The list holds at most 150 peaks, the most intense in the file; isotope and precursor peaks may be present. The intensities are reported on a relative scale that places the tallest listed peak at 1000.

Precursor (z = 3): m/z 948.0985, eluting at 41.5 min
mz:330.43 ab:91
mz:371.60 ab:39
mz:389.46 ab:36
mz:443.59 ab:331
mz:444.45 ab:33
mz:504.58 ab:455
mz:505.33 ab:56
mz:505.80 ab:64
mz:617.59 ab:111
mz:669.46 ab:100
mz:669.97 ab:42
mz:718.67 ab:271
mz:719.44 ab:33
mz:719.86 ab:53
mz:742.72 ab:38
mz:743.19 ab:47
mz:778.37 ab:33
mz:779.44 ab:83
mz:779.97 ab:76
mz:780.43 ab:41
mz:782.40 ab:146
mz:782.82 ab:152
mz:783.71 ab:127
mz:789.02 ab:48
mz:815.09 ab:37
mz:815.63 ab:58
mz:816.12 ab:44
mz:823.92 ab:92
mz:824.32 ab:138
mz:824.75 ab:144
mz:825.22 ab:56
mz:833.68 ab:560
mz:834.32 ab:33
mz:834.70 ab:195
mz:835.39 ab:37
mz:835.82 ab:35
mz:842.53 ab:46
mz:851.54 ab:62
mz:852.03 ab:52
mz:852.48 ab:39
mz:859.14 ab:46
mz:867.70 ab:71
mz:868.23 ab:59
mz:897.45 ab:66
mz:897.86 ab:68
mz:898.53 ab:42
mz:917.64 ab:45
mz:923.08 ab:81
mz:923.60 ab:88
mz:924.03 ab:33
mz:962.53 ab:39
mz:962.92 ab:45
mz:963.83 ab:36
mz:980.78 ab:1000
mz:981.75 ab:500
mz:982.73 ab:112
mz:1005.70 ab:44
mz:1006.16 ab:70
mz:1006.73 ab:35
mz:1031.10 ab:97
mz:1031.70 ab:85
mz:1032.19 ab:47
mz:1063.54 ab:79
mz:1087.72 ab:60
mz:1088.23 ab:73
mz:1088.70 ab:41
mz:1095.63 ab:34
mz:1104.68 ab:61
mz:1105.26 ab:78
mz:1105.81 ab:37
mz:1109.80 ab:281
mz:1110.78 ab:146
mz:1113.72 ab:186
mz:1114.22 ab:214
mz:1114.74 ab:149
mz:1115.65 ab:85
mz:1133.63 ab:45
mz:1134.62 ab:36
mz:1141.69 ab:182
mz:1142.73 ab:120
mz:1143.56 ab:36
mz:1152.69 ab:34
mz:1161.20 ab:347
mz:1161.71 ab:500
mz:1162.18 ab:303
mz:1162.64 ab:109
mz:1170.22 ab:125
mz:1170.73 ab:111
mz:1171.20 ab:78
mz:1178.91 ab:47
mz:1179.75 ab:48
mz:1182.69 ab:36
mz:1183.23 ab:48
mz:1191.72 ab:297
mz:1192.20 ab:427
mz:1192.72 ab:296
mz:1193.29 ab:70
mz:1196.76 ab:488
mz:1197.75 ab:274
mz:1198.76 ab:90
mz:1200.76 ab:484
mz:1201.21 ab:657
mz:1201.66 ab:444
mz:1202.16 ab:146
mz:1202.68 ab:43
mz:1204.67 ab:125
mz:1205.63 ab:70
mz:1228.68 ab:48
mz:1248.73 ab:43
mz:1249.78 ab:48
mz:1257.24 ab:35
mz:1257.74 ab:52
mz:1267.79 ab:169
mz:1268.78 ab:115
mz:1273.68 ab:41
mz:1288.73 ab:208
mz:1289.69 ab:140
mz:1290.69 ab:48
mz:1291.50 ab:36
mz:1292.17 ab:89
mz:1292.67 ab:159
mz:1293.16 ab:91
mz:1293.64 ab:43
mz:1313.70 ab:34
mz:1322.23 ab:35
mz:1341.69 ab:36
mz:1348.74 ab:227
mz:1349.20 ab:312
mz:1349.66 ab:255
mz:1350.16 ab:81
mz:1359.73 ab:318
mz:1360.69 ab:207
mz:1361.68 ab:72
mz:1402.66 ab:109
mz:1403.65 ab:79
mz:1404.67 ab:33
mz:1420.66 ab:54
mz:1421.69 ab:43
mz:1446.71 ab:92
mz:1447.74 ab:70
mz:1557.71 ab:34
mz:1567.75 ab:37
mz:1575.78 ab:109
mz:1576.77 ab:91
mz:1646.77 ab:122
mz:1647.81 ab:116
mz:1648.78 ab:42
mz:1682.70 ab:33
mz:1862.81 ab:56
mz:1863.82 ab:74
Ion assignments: 330.43 = b3, 389.46 = y3, 443.59 = b4, 444.45 = b4 isotope, 504.58 = y4, 617.59 = y5, 669.46 = b6, 718.67 = y6, 742.72 = y13++, 824.32 = b15++, 833.68 = y7, 867.70 = b16++, 923.08 = b17-H2O++, 980.78 = y8, 981.75 = y8 isotope, 1005.70 = b18++, 1031.10 = y18++, 1087.72 = y19++, 1109.80 = y9, 1110.78 = y9 isotope, 1113.72 = b20++ or a10, 1141.69 = b10, 1142.73 = b10 isotope, 1161.20 = b21-H2O++, 1170.22 = b21++, 1179.75 = y10-NH3, 1196.76 = y10, 1197.75 = y10 isotope, 1200.76 = y21++, 1267.79 = y11, 1268.78 = y11 isotope, 1288.73 = b11, 1289.69 = b11 isotope, 1292.17 = b23++, 1348.74 = b24++, 1359.73 = b12, 1360.69 = b12 isotope, 1575.78 = b14, 1576.77 = b14 isotope
Assignment: AEELPELDDEFASEASEFDTLDELK - very likely
Molecular formula: C123H184N26O51
Monoisotopic mass: 2841.2604 Da
Mass error: +4.7 ppm
Share of listed intensity explained: 45%
Source protein: Trigger factor (tig, B7GSV7)
Protein positions: 241-265
Taxon: Bifidobacterium longum
Order not shown by the fragments: A1-E3, P5-E6, D8-E10, S13-E14

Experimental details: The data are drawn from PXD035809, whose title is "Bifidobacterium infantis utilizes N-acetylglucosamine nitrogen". Organisms in this study: Bifidobacterium longum subsp. infantis and Bifidobacterium longum subsp. infantis ATCC 15697 = JCM 1222 = DSM 20088. Sample conditions: strain: ATCC 15697 (UMA 272); material: cells; medium: modified MRS with L-cysteine 0.03% only; time: mid-exponential phase. The proteins were cleaved with trypsin. The instrument was Orbitrap Fusion. Expect fragment mass errors of up to 0.5 m/z.